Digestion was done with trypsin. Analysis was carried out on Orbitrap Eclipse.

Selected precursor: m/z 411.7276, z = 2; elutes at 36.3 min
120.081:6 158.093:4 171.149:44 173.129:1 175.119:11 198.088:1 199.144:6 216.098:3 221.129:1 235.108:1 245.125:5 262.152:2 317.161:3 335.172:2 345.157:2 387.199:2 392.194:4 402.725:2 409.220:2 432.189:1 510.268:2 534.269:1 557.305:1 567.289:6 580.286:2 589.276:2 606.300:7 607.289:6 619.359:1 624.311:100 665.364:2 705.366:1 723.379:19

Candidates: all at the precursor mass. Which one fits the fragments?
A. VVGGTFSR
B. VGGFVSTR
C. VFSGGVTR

Answer: A (VVGGTFSR). b and y ions that find a matching peak: 8 for A, 2 for B and 2 for C.

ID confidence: confident
Peak labels: y1+ at 175.119 | y2+ at 262.152 | y3+ at 409.220 | y4+ at 510.268 | y5+ at 567.289 | y6+ at 624.311 | y7+ at 723.379 | b2+ at 199.144 | y1-NH3+ at 158.093 | y2-NH3+ at 245.125 | y3-NH3+ at 392.194 | y6-H2O+ at 606.300 | y6-NH3+ at 607.289 | y7-H2O+ at 705.366 | a2+ at 171.149 | p-H2O++ at 402.725 | int(GGT-H2O) at 198.088 | int(GGT) at 216.098 | int(FS) at 235.108 | imm. F at 120.081